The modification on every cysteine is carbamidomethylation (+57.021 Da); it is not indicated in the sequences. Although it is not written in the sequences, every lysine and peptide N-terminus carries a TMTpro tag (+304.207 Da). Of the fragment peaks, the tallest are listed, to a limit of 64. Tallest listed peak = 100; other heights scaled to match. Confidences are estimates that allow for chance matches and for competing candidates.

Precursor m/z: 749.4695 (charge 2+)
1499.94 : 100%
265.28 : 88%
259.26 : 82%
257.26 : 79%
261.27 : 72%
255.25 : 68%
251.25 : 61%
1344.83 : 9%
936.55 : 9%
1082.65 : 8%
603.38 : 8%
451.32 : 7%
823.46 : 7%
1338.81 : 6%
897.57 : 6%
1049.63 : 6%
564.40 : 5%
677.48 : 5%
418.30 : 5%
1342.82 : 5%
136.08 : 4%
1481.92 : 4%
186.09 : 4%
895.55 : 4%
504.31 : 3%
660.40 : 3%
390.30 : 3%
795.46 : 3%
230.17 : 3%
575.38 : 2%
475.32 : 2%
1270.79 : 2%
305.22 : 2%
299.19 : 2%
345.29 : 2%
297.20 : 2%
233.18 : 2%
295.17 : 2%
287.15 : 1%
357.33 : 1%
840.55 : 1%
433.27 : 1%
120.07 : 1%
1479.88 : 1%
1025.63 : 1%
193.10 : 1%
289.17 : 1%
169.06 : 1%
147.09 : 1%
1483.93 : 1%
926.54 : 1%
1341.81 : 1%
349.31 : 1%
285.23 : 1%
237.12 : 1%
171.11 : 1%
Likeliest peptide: QAVPLFSK
Posterior probability: 0.55
Other candidates: another sequence or form [0.45]
Observed mass: 1496.924 Da
Fragment assignments:
305.22: cleaved tag
433.27: b1
451.32: y1
504.31: b2
575.38: a3
603.38: b3
895.55: y5

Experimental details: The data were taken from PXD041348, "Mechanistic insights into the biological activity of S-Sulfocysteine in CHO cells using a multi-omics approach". Source organism: Cricetulus griseus. Sample conditions: run type: fraction series; strain: CHO-K1 GS; material: cells; extract: tryptic peptides, high pH reversed-phase fraction; fraction: fraction 4. The protease used was trypsin. Instrument for these spectra: timsTOF Pro.